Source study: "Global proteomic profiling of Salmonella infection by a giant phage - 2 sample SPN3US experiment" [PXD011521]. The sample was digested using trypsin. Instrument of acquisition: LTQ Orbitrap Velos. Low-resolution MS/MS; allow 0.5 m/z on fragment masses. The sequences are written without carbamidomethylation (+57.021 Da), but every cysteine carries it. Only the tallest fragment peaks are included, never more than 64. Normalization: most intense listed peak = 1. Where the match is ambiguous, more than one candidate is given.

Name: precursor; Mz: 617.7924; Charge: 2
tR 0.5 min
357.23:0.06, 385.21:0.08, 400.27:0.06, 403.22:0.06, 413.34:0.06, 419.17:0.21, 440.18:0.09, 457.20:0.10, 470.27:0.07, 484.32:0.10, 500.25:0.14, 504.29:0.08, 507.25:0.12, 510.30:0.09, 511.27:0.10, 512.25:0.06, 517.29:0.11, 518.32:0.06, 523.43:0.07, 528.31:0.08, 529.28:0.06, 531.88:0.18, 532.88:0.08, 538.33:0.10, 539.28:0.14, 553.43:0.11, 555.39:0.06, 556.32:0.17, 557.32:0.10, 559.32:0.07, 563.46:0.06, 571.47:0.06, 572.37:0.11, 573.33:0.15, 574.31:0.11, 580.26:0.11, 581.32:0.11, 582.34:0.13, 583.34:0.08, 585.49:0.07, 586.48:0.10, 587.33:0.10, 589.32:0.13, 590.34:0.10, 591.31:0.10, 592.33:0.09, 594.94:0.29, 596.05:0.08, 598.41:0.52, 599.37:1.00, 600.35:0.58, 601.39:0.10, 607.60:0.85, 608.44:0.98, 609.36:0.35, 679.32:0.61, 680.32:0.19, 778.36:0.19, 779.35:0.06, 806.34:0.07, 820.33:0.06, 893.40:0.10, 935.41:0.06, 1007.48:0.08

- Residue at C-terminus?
  R (arginine).

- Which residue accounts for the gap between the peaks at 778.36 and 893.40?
  The gap is 115.04, which matches aspartate (D), residue mass 115.03.

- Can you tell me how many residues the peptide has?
  12 residues in total.

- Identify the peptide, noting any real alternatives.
  AGVNDVATCTAR (prob. 0.99)

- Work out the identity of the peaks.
  507.25 = y4 | 608.44 = y5 | 679.32 = y6 | 778.36 = y7 | 893.40 = y8 | 1007.48 = y9 | 504.29 = y9^2 | 582.34 = y11^2 | 457.20 = b5 | 556.32 = b6 | 440.18 = b5-17 | 538.33 = b6-18 | 539.28 = b6-17 | 528.31 = a6 | 609.36 = y5+i | 680.32 = y6+i | 779.35 = y7+i

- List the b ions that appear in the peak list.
  b5 and b6.